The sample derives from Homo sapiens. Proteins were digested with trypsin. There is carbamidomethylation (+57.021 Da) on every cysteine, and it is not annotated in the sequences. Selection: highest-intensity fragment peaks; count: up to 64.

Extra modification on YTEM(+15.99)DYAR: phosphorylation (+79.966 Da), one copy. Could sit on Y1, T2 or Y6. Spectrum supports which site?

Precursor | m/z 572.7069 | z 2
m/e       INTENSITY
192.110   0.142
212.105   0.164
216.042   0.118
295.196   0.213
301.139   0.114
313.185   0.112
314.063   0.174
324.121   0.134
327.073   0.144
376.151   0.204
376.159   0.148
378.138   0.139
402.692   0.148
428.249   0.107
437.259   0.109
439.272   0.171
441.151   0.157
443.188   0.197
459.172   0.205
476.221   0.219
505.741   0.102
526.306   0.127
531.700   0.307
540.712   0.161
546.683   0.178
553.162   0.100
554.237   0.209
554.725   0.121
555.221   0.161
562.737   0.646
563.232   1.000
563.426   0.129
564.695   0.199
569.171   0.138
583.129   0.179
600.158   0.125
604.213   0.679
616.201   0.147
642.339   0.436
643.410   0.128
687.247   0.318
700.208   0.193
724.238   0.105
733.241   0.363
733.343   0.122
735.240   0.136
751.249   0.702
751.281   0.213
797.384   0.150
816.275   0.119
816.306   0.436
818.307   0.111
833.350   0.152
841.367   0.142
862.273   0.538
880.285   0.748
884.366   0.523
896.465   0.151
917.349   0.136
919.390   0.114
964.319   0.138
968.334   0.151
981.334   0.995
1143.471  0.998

The peptide is YTEM(+15.99)DY(+79.97)AR, with the modification on Y6. Take y(4) at 604.213, y(5) at 751.249 and y(6) at 880.285: this evidence fits Y6 and not T2. y(5) at 751.249, y(6) at 880.285 and y(7) at 981.334 will fit Y6 but will not fit Y1.

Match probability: 99%
Peaks accounted for:
  604.213 y(4)
  751.249 y(5)
  880.285 y(6)
  981.334 y(7)
  687.247 y(5)-CH4SO
  733.241 y(5)-H2O
  862.273 y(6)-H2O
  964.319 y(7)-NH3
  376.151 b(3)-H2O
  216.042 imm Y(ph)